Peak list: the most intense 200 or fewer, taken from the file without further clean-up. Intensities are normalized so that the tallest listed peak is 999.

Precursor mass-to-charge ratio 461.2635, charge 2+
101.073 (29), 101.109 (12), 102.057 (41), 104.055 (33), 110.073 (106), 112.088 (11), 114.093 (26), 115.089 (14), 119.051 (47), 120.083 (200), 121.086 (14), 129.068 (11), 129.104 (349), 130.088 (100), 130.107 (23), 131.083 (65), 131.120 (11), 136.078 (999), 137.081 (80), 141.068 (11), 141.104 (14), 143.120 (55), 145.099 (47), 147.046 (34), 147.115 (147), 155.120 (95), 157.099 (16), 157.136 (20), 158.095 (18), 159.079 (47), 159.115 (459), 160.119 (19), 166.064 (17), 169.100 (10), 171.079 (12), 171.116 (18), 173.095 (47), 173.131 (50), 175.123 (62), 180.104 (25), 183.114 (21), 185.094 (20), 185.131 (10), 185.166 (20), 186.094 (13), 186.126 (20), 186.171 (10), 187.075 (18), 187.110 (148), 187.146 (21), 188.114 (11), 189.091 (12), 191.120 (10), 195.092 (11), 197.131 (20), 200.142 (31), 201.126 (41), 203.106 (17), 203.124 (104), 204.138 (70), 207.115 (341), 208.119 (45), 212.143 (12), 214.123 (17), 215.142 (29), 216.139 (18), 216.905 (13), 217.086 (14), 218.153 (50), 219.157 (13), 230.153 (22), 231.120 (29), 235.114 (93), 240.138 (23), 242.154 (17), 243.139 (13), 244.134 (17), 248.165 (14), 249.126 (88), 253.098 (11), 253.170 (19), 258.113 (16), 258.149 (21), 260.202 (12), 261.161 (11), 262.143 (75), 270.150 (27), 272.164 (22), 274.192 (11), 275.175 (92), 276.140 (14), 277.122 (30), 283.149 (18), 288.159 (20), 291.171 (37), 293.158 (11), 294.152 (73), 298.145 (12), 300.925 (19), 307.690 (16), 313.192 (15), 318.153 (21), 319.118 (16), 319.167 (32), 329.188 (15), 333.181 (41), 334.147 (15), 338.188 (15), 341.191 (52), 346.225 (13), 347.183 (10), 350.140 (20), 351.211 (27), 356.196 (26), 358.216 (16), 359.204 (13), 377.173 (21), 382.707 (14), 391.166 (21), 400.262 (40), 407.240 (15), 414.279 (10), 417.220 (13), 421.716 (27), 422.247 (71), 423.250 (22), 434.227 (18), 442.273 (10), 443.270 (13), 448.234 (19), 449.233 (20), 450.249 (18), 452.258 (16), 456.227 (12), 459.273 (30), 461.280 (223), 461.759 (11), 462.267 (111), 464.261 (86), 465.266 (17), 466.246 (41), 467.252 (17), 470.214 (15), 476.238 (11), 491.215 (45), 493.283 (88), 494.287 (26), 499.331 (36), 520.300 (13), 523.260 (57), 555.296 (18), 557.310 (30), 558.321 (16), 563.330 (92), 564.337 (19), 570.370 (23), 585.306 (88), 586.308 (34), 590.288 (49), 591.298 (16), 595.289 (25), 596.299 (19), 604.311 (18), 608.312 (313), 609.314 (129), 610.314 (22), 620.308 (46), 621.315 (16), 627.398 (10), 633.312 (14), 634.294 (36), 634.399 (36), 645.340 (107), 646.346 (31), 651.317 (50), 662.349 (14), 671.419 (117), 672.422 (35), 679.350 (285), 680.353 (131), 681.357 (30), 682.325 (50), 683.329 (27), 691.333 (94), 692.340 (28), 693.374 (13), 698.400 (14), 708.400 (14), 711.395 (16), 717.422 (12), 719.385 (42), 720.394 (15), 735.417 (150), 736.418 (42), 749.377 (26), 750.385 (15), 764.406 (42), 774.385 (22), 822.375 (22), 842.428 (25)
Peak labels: immonium K at 101.109 | immonium M at 104.055 | y1-H2O at 129.104 | y1-NH3 at 130.088 | y1-H2O M+1 at 130.107 | y1 at 147.115 | a2 at 159.115 | a2 M+1 at 160.119 | b2-H2O at 169.100 | b2 at 187.110 | b2 M+1 at 188.114 | y2-CH4SO at 230.153 | b3-H2O at 270.150 | y2-H2O at 276.140 | y2-NH3 at 277.122 | b3 at 288.159 | y2 at 294.152 | b4-H2O at 341.191 | y4-CH4SO at 400.262 | y3 at 407.240 | p-H2O^2 at 452.258 | y4 at 464.261 | y4 M+1 at 465.266 | y5-CH4SO at 499.331 | y5 at 563.330 | y5 M+1 at 564.337 | y6-CH4SO at 570.370 | y7-CH4SO at 671.419 | y7-CH4SO M+1 at 672.422 | y7 at 735.417 | y7 M+1 at 736.418
Rank 1: SVTAVGIM[Oxidation]K (firm, 99%)
Chemical formula: C39H72N10O13S | Theoretical neutral mass: 920.5001 Da | Error: +13.4 ppm | Intensity explained: 23% | Bonds covered: 7 of 8 | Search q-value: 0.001 | Neutral mass: 920.512 Da | Order not shown by the fragments: S1-V2
Likely interfering peptide: VMSIGDDGK, 2+, precursor 461.23. Ions: y2 at 204.138 | b2 at 231.120 | b3 at 318.153 | y3 at 319.167 | y5 at 491.215 | y7 at 691.333 | y8 at 822.375

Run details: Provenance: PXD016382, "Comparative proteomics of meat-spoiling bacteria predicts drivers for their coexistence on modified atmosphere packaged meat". The sample: material: bacterial cells; medium: meat simulation medium; time: exponential growth phase. Peptides were produced with trypsin as the protease. Spectra were recorded on Q Exactive HF-X using HCD fragmentation.